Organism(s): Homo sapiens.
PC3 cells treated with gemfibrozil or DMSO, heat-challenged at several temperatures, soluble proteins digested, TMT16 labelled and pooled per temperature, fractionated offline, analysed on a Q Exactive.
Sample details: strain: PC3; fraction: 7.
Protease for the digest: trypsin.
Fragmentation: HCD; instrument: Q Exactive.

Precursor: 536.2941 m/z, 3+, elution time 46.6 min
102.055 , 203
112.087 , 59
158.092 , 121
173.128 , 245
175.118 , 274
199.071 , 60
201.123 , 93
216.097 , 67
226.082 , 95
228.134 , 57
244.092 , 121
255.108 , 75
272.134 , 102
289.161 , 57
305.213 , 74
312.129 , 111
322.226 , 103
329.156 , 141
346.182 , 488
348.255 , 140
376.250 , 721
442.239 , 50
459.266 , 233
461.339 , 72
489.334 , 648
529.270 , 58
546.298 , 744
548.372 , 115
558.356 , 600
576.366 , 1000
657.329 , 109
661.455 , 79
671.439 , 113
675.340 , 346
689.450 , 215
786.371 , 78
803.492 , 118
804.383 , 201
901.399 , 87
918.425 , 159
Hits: {"(tmtpro)-ALSLNEESLGNR": "confident"}
Mods: a TMTpro tag on the N-terminus | Calculated mass: 1605.8647 Da | Explained intensity: 96% | Bond coverage: 11 of 11 | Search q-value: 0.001 | Taxon: Homo sapiens | Neutral mass: 1605.860 Da | Specificity: one end was not made by the enzyme
Peak assignments:
y1+	175.12
y2+	289.16
y3+	346.18
y4+	459.27
y5+	546.30
y6+	675.34
y7+	804.38
y8+	918.43
b1+	376.25
b2+	489.33
b3+	576.37
b4+	689.45
b5+	803.49
y1-NH3+	158.09
y2-NH3+	272.13
y3-NH3+	329.16
y4-NH3+	442.24
y5-NH3+	529.27
y6-H2O+	657.33
y7-H2O+	786.37
y8-NH3+	901.40
b3-H2O+	558.36
b4-H2O+	671.44
a1+	348.26
a2+	461.34
a3+	548.37
a4+	661.46
internal LS-CO	173.13
internal LS	201.12
internal NE-CO	216.10
internal NE-H2O	226.08
internal LN	228.13
internal NE	244.09
immonium E	102.06
immonium R-NH3	112.09
whole tag	305.21